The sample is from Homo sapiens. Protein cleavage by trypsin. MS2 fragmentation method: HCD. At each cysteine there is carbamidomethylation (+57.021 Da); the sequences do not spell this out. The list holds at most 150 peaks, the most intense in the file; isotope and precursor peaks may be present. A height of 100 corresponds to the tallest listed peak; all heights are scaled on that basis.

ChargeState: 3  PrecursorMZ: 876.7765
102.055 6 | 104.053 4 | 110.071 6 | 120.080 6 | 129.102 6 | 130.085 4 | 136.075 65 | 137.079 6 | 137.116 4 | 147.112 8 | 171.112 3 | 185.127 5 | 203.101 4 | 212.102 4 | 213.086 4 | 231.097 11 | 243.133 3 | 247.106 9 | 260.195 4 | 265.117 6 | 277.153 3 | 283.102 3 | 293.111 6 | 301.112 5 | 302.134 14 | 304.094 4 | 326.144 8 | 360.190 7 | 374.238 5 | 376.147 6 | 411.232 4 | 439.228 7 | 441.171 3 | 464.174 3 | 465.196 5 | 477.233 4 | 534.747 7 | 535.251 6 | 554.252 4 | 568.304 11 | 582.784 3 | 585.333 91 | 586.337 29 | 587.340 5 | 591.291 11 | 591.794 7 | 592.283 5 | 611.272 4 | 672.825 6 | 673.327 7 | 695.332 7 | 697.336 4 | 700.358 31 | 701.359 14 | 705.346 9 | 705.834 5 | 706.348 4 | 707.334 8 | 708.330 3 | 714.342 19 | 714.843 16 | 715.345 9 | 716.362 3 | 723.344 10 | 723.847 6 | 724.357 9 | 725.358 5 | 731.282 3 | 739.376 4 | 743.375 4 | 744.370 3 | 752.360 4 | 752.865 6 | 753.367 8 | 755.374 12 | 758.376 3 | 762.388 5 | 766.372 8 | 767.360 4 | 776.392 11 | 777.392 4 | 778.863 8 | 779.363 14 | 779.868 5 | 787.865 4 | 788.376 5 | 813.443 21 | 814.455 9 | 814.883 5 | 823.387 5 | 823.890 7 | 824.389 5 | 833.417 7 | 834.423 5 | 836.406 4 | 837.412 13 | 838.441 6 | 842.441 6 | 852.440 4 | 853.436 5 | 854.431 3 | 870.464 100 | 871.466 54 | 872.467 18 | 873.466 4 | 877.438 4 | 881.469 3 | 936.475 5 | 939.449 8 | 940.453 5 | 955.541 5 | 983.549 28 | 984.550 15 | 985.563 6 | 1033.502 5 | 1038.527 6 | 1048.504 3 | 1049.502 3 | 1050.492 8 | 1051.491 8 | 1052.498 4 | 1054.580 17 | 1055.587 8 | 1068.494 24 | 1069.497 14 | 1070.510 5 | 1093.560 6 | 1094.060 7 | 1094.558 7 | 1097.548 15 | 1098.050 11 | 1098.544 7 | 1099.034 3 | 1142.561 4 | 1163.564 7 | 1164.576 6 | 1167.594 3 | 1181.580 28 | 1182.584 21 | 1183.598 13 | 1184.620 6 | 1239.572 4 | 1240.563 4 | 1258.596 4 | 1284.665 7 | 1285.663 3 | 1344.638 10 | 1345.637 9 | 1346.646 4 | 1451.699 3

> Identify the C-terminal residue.
Lysine [K].

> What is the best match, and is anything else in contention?
EGNYKLAYELYTEALGIDPNNIK
Assignment confidence: 99%

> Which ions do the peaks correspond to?
ion	m/z
y8	870.464
y5	585.333
imm(Y)	136.075
y8 13C	871.466
y6	700.358
y5 13C	586.337
y9	983.549
b10	1181.580
b9	1068.494
b10 13C	1182.584
y7	813.443
b12-18(2+)	714.342
y8 13C2	872.467
y10	1054.580
b12-18(2+) 13C	714.843
y9 13C	984.550
b9 13C	1069.497
b13-17(2+)	779.363
y6 13C	701.359
TEA internal	302.134
b10(2+)	591.291
b7	776.392
y5-17	568.304
TE internal	231.097
b11	1344.638
b12(2+)	723.344
b12-18(2+) 13C2	715.345
b6	705.346
YT-18 internal	247.106
b11 13C	1345.637
b9-18	1050.492
y10 13C	1055.587
b8	939.449
y1	147.112
b9-18 13C	1051.491
b13-18(2+)	778.863
PNN internal	326.144
b10(2+) 13C	591.794
PNNI internal	439.228
b14(2+) 13C	823.890
b10-18	1163.564
y12	1284.665
b9(2+)	534.747
b11(2+) 13C	673.327
a1	102.055
y1-18	129.102
b12(2+) 13C	723.847
b10-18 13C	1164.576
b11(2+)	672.825
imm(Y) 13C	137.079
YE internal	293.111
YT internal	265.117
b9(2+) 13C	535.251
b13-17(2+) 13C	779.868
b14-17(2+)	814.883
y5 13C2	587.340
b8 13C	940.453
y8-17	853.436
YTEA internal	465.196
y3	374.238
b14(2+)	823.387
b3	301.112
LA internal	185.127
b14(2+) 13C2	824.389
y8 13C3	873.466
b9-18 13C2	1052.498
y1-17	130.085
b7 13C	777.392
b11 13C2	1346.646
DP internal	213.086
b13(2+)	787.865
PN internal	212.102
b6 13C	706.348
TE-28 internal	203.101
LAYE internal	477.233
y2	260.195
b4	464.174
LG internal	171.112
EL internal	243.133
b7-18	758.376
b3-18	283.102
DPNN internal	441.171
LY internal	277.153
y12 13C	1285.663
b10-17(2+)	582.784

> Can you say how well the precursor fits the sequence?
Compared with the calculated m/z (876.7779), the error amounts to -1.6 ppm.

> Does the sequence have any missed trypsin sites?
1 missed: after K5.

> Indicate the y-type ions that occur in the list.
y1, y2, y3, y5, y6, y7, y8, y9, y10 and y12.

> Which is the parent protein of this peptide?
DnaJ homolog subfamily C member 7 (DNAJC7, Q99615), residues 269 to 291.